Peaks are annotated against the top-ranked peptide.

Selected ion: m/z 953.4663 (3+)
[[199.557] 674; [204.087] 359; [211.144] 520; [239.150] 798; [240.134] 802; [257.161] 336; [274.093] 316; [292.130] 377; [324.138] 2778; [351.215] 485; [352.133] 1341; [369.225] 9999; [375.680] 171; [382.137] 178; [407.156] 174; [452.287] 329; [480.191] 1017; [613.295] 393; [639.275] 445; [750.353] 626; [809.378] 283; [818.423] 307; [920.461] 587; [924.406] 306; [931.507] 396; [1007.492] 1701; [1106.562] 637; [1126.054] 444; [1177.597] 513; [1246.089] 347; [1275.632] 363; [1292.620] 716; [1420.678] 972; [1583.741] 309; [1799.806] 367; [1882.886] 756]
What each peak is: 369.225: y3 +PPR | 613.295: y5 +ED | 750.353: y6 +H | 375.680: y6^2+ | 920.461: y8 +GL | 1007.492: y9 +S | 1106.562: y10 +V | 1177.597: y11 +A | 1292.620: y12 +D | 1420.678: y14 +GA | 1583.741: y15 +Y | 1799.806: y17 +SE | 1126.054: y21^2+ | 352.133: b2 +[+57.0215]-MY | 480.191: b3 +Q | 818.423: b6 +KPI | 931.507: b7 +I | 1275.632: b10 +QSE | 351.215: y3-H2O | 324.138: a2 | 211.144: PI internal | 257.161: QK internal | 292.130: YQ internal | 382.137: HED internal | 407.156: YGAD internal | 452.287: PIIQ internal
ID: [+57.0215]-MYQKPIIQSEYGADAVSGLHEDPPR, 0.70
Precursor neutral mass: 2857.377 Da

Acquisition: The analysed material came from Rattus norvegicus. Experimental condition: method: nanoLC-MS/MS, data-dependent acquisition, label-free. enzyme=trypsin.